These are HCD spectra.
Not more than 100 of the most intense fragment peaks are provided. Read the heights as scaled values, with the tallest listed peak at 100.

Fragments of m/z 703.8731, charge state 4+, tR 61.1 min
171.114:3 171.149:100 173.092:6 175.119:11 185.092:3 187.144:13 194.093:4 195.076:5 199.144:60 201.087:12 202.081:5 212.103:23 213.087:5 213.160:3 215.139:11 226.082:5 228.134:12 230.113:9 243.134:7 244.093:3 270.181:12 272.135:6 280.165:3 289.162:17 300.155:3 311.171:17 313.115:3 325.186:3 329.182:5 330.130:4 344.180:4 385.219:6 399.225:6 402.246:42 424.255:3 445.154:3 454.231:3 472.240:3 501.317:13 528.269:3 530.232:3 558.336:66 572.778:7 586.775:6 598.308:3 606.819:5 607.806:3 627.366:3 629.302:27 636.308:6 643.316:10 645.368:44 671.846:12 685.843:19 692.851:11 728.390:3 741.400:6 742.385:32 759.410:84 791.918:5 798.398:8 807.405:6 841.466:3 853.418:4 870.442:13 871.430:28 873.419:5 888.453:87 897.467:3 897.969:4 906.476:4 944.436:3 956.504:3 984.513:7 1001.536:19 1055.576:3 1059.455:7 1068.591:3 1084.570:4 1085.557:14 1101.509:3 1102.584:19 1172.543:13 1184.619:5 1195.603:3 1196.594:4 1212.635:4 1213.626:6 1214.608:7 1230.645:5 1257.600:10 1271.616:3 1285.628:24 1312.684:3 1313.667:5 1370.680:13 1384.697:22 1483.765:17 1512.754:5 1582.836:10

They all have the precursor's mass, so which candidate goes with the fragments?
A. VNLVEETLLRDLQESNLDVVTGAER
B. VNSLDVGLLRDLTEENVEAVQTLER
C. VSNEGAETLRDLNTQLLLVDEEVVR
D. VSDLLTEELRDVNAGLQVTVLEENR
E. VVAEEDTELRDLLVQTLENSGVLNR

Option: E; peptide: VVAEEDTELRDLLVQTLENSGVLNR. Counting the matched b and y ions gives 1 for A, 2 for B, 8 for C, 4 for D and 24 for E.

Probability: 99%
Peak annotations:
  171.114 internal VA
  171.149 a2+
  173.092 internal AE-CO
  175.119 y1+
  187.144 internal TL-CO
  199.144 b2+
  201.087 internal AE
  202.081 internal NS
  212.103 internal QT-H2O
  213.160 internal LV
  215.139 internal TL
  226.082 internal EN-H2O
  228.134 internal VQ
  230.113 internal QT
  243.134 internal EL
  244.093 internal EN
  270.181 b3+
  272.135 y2-NH3+
  289.162 y2+
  300.155 internal VAE
  311.171 internal VQT-H2O
  329.182 internal VQT
  330.130 internal AEE
  344.180 internal TEL
  385.219 y3-NH3+
  399.225 b4+
  402.246 y3+
  445.154 internal AEED
  472.240 internal QTLE
  501.317 y4+
  528.269 b5+
  558.336 y5+
  606.819 y11-H2O++
  629.302 b11++
  645.368 y6+
  685.843 b12++
  741.400 y7-H2O+
  742.385 b13++
  759.410 y7+
  791.918 b14++
  870.442 y8-H2O+
  871.430 y8-NH3+
  888.453 y8+
  897.467 b16-H2O++
  897.969 b16-H2O++ M+1
  906.476 b16++
  984.513 y9-NH3+
  1001.536 y9+
  1085.557 y10-NH3+
  1102.584 y10+
  1212.635 y11-H2O+
  1213.626 y11-NH3+
  1230.645 y11+
  1257.600 b11+
  1312.684 y12-NH3+
  1370.680 b12+
  1483.765 b13+
  1582.836 b14+